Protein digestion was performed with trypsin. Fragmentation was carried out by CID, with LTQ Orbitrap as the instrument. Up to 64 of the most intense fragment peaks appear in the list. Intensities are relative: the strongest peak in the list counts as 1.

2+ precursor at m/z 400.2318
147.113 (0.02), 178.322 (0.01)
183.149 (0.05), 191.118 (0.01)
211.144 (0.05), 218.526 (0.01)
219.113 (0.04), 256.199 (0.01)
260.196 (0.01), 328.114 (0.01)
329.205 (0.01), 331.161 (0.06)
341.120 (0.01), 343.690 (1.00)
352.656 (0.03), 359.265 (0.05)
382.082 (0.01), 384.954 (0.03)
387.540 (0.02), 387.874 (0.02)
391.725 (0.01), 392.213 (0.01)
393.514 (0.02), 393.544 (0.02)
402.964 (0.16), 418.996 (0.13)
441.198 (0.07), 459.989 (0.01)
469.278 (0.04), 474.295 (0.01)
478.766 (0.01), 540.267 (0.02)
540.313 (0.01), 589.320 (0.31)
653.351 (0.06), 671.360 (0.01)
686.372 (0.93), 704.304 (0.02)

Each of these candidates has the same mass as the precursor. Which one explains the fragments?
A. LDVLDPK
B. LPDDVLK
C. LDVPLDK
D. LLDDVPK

The answer is B, LPDDVLK.

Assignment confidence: very strong, 99%
Ion assignments: 147.113 is y1, 260.196 is y2, 359.265 is y3, 474.295 is y4, 589.320 is y5, 686.372 is y6, 343.690 is y6^2, 211.144 is b2, 441.198 is b4, 540.267 is b5, 653.351 is b6, 183.149 is a2, 328.114 is internal PDD